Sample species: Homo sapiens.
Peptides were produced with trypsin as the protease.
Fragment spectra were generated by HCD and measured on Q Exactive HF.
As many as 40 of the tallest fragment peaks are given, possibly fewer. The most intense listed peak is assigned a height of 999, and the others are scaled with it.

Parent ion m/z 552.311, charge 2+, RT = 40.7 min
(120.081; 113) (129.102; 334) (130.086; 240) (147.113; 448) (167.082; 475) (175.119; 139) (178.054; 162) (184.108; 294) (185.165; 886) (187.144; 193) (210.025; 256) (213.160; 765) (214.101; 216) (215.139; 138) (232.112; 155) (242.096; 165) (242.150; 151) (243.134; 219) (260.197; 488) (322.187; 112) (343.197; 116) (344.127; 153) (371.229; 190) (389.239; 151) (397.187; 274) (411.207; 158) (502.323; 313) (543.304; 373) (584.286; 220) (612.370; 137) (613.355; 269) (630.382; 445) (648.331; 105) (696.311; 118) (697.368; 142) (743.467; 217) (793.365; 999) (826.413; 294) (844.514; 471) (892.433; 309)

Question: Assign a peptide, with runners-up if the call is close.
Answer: QMTLQLELK
Certainty: firm

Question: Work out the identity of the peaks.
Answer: 129.102 = y1-H2O+, 130.086 = y1-NH3+, 147.113 = y1+, 187.144 = internal-TL-CO, 215.139 = internal-TL, 232.112 = a2+, 242.096 = b2-H2O+, 242.150 = internal-LQ, 243.134 = internal-LE, 260.197 = y2+, 343.197 = internal-TLQ, 344.127 = b3-NH3+, 371.229 = y3-H2O+, 389.239 = y3+, 502.323 = y4+, 543.304 = p-H2O++, 584.286 = b5-H2O+, 612.370 = y5-H2O+, 613.355 = y5-NH3+, 630.382 = y5+, 697.368 = b6-H2O+, 743.467 = y6+, 826.413 = b7-H2O+, 844.514 = y7+

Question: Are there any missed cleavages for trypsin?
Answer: It has none.